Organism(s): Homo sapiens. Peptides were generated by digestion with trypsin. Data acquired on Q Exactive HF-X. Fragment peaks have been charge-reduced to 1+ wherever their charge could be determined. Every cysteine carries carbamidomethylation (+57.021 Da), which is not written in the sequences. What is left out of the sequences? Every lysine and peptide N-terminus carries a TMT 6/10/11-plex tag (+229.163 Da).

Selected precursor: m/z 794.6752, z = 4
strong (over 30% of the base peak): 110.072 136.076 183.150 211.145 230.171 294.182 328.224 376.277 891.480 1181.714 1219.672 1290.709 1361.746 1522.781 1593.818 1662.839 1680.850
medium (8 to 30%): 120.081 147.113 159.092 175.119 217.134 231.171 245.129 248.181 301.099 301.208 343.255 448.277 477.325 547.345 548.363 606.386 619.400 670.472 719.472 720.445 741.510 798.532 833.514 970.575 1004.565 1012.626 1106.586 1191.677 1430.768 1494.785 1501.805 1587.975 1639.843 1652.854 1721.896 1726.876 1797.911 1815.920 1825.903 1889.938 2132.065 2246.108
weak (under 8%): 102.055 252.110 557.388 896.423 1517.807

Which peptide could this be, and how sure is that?
AYTSEDEAWKSYLENPLTAATK
Reliability: confident, 99%

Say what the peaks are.
mz,ion
102.055,imm(E)
136.076,imm(Y)
159.092,imm(W)
230.171,tag ion
301.208,b1+
376.277,y1+
477.325,y2+
548.363,y3+
619.400,y4+
720.445,y5+
896.423,b6+
1639.843,b10+
1726.876,b11+
1889.938,b12+
2132.065,b14+
2246.108,b15+